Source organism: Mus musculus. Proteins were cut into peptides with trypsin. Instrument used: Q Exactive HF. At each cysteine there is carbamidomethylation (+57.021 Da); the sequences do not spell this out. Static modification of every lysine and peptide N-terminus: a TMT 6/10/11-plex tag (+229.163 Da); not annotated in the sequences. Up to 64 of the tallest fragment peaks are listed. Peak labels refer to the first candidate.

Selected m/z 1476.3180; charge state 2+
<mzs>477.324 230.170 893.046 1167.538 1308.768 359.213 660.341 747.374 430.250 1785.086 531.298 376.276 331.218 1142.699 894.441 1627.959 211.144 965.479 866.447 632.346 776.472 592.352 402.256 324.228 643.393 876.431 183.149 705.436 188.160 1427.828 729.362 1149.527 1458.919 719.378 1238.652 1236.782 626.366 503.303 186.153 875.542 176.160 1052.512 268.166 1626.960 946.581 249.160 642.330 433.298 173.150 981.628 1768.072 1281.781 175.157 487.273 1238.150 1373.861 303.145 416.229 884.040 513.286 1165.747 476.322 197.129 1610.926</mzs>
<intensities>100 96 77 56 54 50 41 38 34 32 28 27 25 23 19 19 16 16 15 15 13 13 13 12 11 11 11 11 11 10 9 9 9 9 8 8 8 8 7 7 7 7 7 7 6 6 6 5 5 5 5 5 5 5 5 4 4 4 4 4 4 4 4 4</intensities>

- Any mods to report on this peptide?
  No reportable modification.

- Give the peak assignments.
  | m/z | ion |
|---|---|
| 376.276 | y(1) |
| 477.324 | y(2) |
| 592.352 | y(3) |
| 705.436 | y(4) |
| 776.472 | y(5) |
| 875.542 | y(6) |
| 946.581 | y(7) |
| 1142.699 | y(9) |
| 1785.086 | y(14) |
| 893.046 | y(14)(2+) |
| 359.213 | b(1) |
| 430.250 | b(2) |
| 531.298 | b(3) |
| 660.341 | b(4) |
| 747.374 | b(5) |
| 894.441 | b(6) |
| 965.479 | b(7) |
| 1052.512 | b(8) |
| 1167.538 | b(9) |
| 1238.150 | b(21)(2+) |
| 1281.781 | y(10)-17 |
| 1768.072 | y(14)-17 |
| 884.040 | y(14)-18(2+) |
| 513.286 | b(3)-18 |
| 642.330 | b(4)-18 |
| 729.362 | b(5)-18 |
| 876.431 | b(6)-18 |
| 1149.527 | b(9)-18 |
| 331.218 | a(1) |
| 402.256 | a(2) |
| 503.303 | a(3) |
| 632.346 | a(4) |
| 719.378 | a(5) |
| 866.447 | a(6) |
| 183.149 | PI-28 internal |
| 197.129 | PV internal |
| 211.144 | PI internal |
| 268.166 | PVA internal |
| 324.228 | PIL internal |
| 643.393 | PILYR internal |
| 230.170 | intact tag |
| 1238.652 | b(21)(2+) isotope |

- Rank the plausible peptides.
  EATESFASDPILYRPVAVALDTK
Certainty: near certain
Also possible: none close